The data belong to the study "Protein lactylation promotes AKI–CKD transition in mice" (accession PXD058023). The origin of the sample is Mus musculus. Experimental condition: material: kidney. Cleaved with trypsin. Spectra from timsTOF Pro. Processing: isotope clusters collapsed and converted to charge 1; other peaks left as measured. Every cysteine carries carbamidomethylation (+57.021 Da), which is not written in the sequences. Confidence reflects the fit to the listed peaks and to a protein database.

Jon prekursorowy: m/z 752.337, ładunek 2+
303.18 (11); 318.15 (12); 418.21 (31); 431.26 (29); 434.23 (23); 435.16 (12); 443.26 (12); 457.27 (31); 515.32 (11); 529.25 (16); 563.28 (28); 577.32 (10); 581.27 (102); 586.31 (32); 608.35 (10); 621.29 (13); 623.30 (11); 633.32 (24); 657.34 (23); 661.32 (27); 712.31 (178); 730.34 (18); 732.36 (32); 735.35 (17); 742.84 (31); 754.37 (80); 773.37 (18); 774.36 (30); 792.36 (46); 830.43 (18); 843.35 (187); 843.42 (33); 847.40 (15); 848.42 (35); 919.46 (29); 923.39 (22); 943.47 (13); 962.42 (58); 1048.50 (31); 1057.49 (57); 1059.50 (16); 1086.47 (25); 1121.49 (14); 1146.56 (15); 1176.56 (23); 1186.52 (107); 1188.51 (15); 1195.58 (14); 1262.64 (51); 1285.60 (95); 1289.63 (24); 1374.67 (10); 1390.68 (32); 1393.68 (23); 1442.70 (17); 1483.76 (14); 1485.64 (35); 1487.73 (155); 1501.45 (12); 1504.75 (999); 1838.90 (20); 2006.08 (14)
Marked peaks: 303.18 = y2 | 418.21 = y3 | 581.27 = y4 | 712.31 = y5 | 843.35 = y6 | 1057.49 = y7 | 529.25 = y7^2 | 1186.52 = y8 | 1285.60 = y9 | 318.15 = b3 | 661.32 = b5 | 792.36 = b6 | 923.39 = b7 | 1086.47 = b8 | 774.36 = b6-18
Possible peptides:
#1 SMVEK[hydroxyisobutyryl]MMYDQR (0.90)
Modified residues: hydroxyisobutyrylation on K5 | Formula: C62H102N16O21S3